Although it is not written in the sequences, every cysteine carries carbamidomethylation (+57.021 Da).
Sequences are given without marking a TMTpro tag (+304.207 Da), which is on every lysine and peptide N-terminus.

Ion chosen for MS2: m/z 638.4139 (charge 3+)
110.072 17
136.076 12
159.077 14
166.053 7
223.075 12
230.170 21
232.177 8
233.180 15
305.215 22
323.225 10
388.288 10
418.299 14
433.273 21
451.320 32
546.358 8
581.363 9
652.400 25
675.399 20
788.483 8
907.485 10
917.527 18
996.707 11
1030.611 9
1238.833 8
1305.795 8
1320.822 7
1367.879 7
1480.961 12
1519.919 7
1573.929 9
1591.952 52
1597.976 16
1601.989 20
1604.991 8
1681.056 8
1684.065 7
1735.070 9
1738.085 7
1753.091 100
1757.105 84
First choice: QLELEIKK 65%; alternatively LQELEKIK 35%
Another sequence also explains some of the peaks.
Neutral mass: 1912.220 Da
Assigned peaks (best match): 451.320 = y1 | 996.707 = y3 | 1238.833 = y5 | 1367.879 = y6 | 1480.961 = y7 | 433.273 = b1 | 546.358 = b2 | 675.399 = b3 | 788.483 = b4 | 917.527 = b5 | 1030.611 = b6 | 305.215 = cleaved tag

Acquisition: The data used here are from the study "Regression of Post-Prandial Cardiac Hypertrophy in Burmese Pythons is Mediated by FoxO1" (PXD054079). Sample from Python bivittatus. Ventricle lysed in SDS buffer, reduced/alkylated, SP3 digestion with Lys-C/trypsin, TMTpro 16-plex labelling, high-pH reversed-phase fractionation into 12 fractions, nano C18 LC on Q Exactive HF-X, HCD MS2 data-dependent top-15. Conditions of this sample: material: heart ventricle tissue; mixed: pooled feeding timepoints (TMT multiplex). Protease: trypsin. Measured on Q Exactive HF-X. Note that fragments of known charge are reported as if singly charged.